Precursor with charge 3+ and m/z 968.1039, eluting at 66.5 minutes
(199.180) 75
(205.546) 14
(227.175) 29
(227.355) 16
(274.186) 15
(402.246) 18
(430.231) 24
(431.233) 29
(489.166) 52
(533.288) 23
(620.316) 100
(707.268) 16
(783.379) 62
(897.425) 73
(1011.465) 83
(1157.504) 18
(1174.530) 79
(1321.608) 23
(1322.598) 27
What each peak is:
199.180 → a2
227.175 → b2
274.186 → y2
402.246 → y3
489.166 → internal-PM[Oxidation]ED
533.288 → y4
620.316 → y5
707.268 → internal-PM[Oxidation]EDFA
783.379 → y6
897.425 → y7
1011.465 → y8
1157.504 → y9-NH3
1174.530 → y9
1321.608 → y10
Call: LIETSTPM[Oxidation]EDFATEFYNNYSMQVR, probability 0.90
Modifications: oxidation on M8; Chemical formula: C127H188N30O44S2; Calculated monoisotopic mass: 2901.2837 Da; Share of listed intensity explained: 86%; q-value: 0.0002; From protein: N-terminal acetyltransferase A complex subunit NAT1 (NAT1, P12945); Species: Saccharomyces cerevisiae; Neutral mass: 2901.290 Da

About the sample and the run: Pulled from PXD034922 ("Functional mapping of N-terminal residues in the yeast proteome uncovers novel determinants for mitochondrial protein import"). The sample was prepared from Saccharomyces cerevisiae. Recorded for this sample: strain: BY4741; material: cells; genotype: ARD1-protein A tagged; treatment: bait Ard1p (NatA); extract: IgG affinity purification of translating ribosomes (sel-TRAP). Enzyme: trypsin. Measured on Q Exactive (HCD).